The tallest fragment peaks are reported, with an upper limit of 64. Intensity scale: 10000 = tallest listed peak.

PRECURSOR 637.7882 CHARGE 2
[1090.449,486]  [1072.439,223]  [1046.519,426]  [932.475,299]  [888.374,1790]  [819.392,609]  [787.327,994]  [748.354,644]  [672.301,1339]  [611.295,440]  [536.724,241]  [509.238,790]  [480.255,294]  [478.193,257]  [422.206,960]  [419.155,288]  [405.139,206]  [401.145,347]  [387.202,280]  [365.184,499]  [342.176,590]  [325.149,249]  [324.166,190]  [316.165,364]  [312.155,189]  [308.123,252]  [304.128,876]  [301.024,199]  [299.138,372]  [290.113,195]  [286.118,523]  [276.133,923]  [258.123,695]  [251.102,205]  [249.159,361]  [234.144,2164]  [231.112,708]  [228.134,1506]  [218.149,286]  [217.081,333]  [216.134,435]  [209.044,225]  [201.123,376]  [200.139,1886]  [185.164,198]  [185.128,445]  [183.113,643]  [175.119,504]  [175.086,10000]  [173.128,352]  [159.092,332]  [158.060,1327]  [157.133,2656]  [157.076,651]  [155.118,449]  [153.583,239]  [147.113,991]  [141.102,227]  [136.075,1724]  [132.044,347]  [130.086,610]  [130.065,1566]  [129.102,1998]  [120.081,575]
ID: ALW(+15.99)TDYSGMSK
Confidence: 0.90
Modifications: oxidation on W3
Molecular formula: C56H83N13O19S
Intensity explained: 39%
Backbone bonds with an ion: 9 of 10
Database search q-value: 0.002
Protein match: Hydrazine synthase subunit alpha (kuste2861, Q1Q0T2)
Position in protein: 40-50
Neutral mass: 1273.562 Da
Stretches of unproven order: A1-L2
Annotated peaks: a2 at 157.13; y2 at 234.14; y1-H2O at 129.10; y8 at 888.37; Y immonium at 136.08; y6 at 672.30; y7 at 787.33; y1 at 147.11; y4 at 422.21; y5 at 509.24; y1-NH3 at 130.09; y3 at 365.18; y9 at 1090.45; b2 at 185.13; y2-H2O at 216.13; int(W(+15.99)TD-H2O) at 401.15; W immonium at 159.09; int(W(+15.99)TD) at 419.16; b3 at 387.20; int(YSG) at 308.12; y9-H2O++ at 536.72; y9-H2O at 1072.44; int(YSG-H2O) at 290.11

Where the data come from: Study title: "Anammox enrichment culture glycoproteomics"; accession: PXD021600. Species listed for the study: Candidatus Kuenenia stuttgartensis and Candidatus Brocadia sapporoensis. Bead-beating lysis, TCA precipitation, reduction/alkylation, trypsin digestion, HLB desalting, optional ZIC glycopeptide enrichment or in-gel digestion; nanoLC C18 on Q Exactive Plus, DDA top10 (MS2 17K or 140K resolution). Sample details: material: enrichment culture biomass. The digesting enzyme was trypsin. Ion dissociation was performed by HCD.